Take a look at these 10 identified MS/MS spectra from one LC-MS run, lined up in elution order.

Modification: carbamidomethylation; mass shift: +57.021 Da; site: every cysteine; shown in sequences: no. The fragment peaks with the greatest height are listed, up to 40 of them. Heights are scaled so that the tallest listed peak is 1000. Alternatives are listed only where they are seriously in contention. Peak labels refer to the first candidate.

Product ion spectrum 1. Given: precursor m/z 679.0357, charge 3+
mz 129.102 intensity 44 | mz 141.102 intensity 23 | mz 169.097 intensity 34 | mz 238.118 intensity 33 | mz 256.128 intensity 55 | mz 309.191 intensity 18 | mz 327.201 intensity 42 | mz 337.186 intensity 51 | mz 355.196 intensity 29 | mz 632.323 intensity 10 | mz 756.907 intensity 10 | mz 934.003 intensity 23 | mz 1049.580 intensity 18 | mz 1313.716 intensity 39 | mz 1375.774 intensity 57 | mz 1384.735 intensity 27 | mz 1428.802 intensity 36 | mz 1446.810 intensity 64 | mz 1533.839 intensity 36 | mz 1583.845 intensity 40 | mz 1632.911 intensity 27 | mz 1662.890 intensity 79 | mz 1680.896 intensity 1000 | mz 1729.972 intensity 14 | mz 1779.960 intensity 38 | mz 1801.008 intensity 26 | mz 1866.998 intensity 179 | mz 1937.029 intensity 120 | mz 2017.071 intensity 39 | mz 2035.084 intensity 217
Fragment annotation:
632.32	y6
1313.72	y12
756.91	y14^2
1583.85	y15
1680.90	y16
1779.96	y17
1867.00	y18
934.00	y18^2
169.10	b2
256.13	b3
355.20	b4
1729.97	b17
1801.01	b18
1662.89	y16-18
238.12	b3-18
337.19	b4-18
141.10	a2
327.20	a4
2035.08	precursor
Candidate peptides:
1. PASVPAQAPKRTQAPTKASE (prob. 99%)

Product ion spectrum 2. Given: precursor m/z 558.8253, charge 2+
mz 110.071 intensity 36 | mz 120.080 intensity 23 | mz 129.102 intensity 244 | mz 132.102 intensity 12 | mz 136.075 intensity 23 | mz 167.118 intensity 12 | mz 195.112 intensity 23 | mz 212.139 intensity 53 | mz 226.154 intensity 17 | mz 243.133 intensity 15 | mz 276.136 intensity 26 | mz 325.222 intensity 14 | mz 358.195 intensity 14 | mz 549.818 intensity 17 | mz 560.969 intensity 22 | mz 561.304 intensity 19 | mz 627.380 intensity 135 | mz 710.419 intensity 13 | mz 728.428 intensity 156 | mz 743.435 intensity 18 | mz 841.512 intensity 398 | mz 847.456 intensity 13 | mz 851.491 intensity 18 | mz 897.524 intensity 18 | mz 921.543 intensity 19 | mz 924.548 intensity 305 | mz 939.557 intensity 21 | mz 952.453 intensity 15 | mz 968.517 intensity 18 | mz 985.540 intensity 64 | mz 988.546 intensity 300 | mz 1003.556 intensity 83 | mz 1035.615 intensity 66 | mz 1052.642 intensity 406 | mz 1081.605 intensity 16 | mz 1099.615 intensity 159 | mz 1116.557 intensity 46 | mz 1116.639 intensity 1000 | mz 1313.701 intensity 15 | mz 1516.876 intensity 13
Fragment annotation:
132.10	y1
627.38	y5
728.43	y6
841.51	y7
988.55	y8
276.14	b2
985.54	b8
243.13	y2-18
710.42	y6-18
924.55	y8-64
212.14	b2-64
325.22	b3-64
921.54	b8-64
968.52	b8-17
549.82	precursor-18^2
1116.64	precursor
Candidate peptides:
1. KM[Oxidation]LTPRIEL (prob. 99%)

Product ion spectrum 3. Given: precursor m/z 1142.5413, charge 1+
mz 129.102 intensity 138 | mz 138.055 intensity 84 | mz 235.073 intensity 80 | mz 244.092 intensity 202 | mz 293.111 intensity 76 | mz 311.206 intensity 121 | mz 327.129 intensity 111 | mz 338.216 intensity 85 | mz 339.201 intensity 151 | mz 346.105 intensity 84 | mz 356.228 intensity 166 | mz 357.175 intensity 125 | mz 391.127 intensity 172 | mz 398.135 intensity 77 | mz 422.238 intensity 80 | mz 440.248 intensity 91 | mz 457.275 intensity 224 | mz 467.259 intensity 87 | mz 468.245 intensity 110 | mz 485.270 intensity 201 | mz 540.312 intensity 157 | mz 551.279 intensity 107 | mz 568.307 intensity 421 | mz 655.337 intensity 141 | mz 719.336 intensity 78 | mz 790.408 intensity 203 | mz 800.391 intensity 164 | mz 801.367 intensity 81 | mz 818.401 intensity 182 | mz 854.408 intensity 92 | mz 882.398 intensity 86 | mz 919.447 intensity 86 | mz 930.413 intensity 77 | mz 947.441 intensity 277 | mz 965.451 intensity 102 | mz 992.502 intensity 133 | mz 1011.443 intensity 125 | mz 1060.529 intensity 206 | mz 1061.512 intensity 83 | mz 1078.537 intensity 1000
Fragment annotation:
356.23	b3
485.27	b4
719.34	b6
882.40	b7
1011.44	b8
467.26	b4-18
468.25	b4-17
568.31	b5-64
655.34	b6-64
818.40	b7-64
947.44	b8-64
457.28	a4
854.41	a7
1078.54	precursor-64
Candidate peptides:
1. KLNEM[Oxidation]SYEL (prob. 90%)

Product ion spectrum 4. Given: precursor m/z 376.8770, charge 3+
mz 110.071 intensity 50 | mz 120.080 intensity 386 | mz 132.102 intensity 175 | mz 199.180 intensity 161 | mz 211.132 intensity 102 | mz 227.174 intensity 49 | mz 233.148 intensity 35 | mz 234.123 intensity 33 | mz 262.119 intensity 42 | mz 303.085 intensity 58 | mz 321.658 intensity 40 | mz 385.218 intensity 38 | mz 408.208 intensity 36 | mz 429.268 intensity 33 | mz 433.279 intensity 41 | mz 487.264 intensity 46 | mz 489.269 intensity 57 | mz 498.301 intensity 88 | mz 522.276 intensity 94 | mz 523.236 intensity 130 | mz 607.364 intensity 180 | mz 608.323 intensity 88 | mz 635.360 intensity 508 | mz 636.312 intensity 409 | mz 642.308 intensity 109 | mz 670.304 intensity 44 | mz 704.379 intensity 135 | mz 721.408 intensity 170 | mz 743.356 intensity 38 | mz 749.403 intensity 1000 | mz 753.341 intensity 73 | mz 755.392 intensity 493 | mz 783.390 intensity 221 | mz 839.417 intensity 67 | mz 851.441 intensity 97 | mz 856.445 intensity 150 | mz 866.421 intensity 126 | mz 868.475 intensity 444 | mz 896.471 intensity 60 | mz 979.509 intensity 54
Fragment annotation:
132.10	y1
233.15	y2
227.17	b2
498.30	b4
635.36	b5
749.40	b6
896.47	b7
979.51	b8-18
199.18	a2
607.36	a5
721.41	a6
868.48	a7
234.12	int. NF-28
262.12	int. NF
385.22	int. LDR
408.21	int. RHN
522.28	int. LDRH
523.24	int. DRHN
110.07	Imm-H
120.08	Imm-F
Candidate peptides:
1. LLDRHNFTI (prob. 99%)

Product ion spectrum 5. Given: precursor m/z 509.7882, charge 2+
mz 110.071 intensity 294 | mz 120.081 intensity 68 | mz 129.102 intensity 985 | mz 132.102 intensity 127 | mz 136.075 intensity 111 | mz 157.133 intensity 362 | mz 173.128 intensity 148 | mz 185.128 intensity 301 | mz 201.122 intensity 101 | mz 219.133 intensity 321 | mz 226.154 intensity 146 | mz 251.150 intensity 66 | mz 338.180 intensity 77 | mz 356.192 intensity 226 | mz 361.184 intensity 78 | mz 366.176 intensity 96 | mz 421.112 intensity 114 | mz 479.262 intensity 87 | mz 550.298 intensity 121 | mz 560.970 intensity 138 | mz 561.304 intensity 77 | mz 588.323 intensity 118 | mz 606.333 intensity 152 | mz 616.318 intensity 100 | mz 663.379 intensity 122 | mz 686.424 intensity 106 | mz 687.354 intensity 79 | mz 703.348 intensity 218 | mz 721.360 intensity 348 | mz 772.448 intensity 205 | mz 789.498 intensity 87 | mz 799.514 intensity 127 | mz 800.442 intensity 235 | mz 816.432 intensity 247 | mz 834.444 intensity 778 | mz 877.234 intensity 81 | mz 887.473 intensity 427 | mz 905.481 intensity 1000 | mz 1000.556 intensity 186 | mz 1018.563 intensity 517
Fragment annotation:
132.10	y1
219.13	y2
356.19	y3
606.33	y5
721.36	y6
361.18	y6^2
834.44	y7
905.48	y8
185.13	b2
550.30	b5
663.38	b6
800.44	b7
887.47	b8
201.12	y2-18
338.18	y3-18
588.32	y5-18
703.35	y6-18
816.43	y7-18
157.13	a2
772.45	a7
1018.56	precursor
251.15	int. HL
366.18	int. LDH
479.26	int. LDHL
110.07	Imm-H
Candidate peptides:
1. LALDHLHSL (prob. 99%)

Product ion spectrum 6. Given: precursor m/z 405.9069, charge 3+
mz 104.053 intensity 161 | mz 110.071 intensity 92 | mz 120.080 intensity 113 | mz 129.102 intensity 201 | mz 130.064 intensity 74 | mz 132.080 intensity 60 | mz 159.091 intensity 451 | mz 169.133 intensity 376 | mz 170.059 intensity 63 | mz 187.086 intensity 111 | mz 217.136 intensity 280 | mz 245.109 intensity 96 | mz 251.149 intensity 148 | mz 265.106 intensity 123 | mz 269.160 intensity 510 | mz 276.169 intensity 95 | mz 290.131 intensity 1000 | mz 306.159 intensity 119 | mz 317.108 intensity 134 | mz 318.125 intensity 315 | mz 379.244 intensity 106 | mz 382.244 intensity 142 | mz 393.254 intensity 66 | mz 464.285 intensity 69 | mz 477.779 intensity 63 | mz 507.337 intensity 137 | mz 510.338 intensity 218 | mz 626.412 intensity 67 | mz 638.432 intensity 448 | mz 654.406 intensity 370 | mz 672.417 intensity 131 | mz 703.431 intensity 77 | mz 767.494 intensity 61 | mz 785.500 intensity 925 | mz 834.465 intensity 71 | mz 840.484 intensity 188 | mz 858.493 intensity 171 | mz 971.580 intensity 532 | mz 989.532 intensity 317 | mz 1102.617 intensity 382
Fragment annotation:
269.16	y2
382.24	y3
510.34	y4
638.43	y5
785.50	y6
393.25	y6^2
971.58	y7
1102.62	y8
834.47	b6
251.15	y2-18
477.78	y7-17^2
217.14	a2
276.17	int. FK
290.13	int. MW-28
318.13	int. MW
379.24	int. KLH
507.34	int. KKLH
104.05	Imm-M
110.07	Imm-H
120.08	Imm-F
159.09	Imm-W
Candidate peptides:
1. IMWFKKLHL (prob. 99%)

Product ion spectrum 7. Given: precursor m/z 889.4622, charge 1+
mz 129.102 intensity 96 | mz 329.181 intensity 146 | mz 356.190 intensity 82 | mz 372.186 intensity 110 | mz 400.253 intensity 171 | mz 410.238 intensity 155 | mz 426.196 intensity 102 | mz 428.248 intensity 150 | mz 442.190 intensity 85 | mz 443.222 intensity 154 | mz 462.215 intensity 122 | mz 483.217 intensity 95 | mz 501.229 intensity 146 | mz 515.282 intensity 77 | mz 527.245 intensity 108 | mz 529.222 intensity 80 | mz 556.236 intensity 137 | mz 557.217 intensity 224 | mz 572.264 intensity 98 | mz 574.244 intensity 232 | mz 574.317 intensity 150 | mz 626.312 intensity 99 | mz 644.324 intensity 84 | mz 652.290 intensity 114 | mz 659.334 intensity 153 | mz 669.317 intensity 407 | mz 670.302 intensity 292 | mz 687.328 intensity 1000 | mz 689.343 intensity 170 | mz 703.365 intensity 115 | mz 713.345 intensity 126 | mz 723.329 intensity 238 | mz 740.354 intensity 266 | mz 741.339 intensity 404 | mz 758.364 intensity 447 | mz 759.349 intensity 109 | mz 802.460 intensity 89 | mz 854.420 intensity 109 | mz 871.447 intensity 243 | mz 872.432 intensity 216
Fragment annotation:
462.22	y4
689.34	y7
329.18	b4
428.25	b5
515.28	b6
644.32	b7
758.36	b8
410.24	b5-18
626.31	b7-18
740.35	b8-18
741.34	b8-17
400.25	a5
871.45	precursor-18
872.43	precursor-17
Candidate peptides:
1. SLAGVSENL (prob. 99%)

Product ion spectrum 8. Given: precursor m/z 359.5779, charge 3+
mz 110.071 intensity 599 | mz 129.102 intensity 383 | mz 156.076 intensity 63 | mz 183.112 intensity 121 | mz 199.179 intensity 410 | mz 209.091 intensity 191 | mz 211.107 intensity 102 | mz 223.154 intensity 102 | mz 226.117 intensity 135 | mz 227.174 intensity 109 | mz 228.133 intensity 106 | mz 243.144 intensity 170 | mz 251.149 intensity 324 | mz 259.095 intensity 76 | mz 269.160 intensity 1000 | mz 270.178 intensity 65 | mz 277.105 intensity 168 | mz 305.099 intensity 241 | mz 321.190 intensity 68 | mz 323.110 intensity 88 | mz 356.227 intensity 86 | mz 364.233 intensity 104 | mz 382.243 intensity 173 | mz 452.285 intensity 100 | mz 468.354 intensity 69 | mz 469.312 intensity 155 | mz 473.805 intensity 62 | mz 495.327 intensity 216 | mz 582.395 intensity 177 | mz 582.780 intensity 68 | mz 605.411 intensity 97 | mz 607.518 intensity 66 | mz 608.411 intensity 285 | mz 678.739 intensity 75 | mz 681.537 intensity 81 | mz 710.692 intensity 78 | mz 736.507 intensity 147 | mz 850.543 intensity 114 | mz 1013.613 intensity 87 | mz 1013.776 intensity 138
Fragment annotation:
269.16	y2
382.24	y3
495.33	y4
608.41	y5
736.51	y6
850.54	y7
227.17	b2
469.31	b4
582.40	b5
251.15	y2-18
364.23	y3-18
473.81	y8-17^2
452.29	b4-17
199.18	a2
228.13	int. LN
243.14	int. NK
356.23	int. LNK
468.35	int. KLLI
110.07	Imm-H
Candidate peptides:
1. LLNKLLIHL (prob. 99%)

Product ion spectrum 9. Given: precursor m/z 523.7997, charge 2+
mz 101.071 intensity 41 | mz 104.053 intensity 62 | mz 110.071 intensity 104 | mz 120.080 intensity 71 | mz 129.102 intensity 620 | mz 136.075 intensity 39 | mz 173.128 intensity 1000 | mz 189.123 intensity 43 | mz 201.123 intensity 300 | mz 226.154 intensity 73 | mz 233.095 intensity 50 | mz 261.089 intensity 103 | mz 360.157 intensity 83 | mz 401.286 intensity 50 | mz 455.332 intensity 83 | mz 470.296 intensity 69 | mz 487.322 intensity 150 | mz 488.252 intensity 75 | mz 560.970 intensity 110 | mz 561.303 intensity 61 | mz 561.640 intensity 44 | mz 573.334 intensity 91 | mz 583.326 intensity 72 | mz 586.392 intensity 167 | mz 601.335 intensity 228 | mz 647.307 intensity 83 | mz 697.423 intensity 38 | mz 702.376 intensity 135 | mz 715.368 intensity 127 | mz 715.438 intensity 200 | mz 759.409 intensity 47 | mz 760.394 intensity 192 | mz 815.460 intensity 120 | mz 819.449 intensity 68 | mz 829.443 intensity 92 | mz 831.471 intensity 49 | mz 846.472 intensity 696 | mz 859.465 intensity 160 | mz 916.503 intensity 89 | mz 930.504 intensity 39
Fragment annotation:
487.32	y4
586.39	y5
715.44	y6
846.47	y7
201.12	b2
470.30	y4-17
697.42	y6-18
829.44	y7-17
173.13	a2
233.10	int. ME-28
261.09	int. ME
360.16	int. VME
488.25	int. MEVK
104.05	Imm-M
Candidate peptides:
1. TVMEVKLNL (prob. 99%)

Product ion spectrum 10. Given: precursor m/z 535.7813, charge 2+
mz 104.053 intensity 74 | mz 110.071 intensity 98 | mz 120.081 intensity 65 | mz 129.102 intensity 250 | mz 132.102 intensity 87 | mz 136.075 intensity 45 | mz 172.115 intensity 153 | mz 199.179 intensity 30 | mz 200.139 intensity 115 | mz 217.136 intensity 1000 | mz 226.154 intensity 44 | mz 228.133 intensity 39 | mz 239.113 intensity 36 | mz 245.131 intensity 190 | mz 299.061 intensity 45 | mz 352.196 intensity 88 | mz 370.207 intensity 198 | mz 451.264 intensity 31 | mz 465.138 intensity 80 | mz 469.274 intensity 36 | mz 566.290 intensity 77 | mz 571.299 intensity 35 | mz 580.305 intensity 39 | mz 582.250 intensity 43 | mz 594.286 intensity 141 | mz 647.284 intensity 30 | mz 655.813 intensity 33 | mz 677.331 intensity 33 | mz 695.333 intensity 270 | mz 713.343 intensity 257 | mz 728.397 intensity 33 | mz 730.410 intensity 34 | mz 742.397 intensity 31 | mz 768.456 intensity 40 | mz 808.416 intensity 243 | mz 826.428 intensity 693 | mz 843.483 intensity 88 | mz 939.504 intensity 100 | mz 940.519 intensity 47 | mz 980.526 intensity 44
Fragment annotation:
132.10	y1
370.21	y3
469.27	y4
713.34	y6
826.43	y7
939.50	y8
245.13	b2
352.20	y3-18
451.26	y4-18
580.31	y5-18
695.33	y6-18
808.42	y7-18
217.14	a2
239.11	int. HT
104.05	Imm-M
110.07	Imm-H
Candidate peptides:
1. MILDEVHTI (prob. 99%)

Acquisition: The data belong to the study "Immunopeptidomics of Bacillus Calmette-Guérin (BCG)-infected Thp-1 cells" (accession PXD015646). The sample: organism: Homo sapiens infected with Mycobacterium bovis BCG; strain: THP-1; material: macrophage-like cells (PMA-differentiated); treatment: infection with BCG-GFP; extract: HLA class I-bound peptides (W6/32 immunoprecipitation); fraction: pooled even HPLC fractions. Undigested sample; no protease applied. Data were collected on Orbitrap Fusion Lumos.